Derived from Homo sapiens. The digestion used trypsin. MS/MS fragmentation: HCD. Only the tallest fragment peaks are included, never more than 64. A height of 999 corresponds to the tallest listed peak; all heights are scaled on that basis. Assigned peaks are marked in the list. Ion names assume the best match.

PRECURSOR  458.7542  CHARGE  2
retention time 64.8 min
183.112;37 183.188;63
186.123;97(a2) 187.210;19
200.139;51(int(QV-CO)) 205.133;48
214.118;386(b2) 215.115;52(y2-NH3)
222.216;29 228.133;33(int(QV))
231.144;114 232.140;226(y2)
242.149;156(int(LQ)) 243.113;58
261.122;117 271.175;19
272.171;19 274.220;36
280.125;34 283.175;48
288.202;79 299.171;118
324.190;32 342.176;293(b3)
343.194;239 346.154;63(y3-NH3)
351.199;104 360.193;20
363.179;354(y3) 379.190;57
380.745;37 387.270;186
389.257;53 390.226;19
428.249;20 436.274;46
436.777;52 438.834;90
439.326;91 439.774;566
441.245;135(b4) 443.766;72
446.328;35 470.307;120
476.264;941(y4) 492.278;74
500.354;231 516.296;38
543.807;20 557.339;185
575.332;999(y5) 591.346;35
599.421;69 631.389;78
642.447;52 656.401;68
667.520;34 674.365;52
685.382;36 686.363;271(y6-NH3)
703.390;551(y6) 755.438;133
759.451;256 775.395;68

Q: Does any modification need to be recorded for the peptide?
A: Yes, it carries carbamylation on the N-terminus.

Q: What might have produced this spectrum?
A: [+43.0058]-GLQVLMGR
Confidence in the match: confident

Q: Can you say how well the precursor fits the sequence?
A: Taking 458.7553 as the calculated m/z, the error equals -2.4 ppm.

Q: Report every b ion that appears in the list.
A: b2, b3 and b4.

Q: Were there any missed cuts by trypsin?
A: There are none.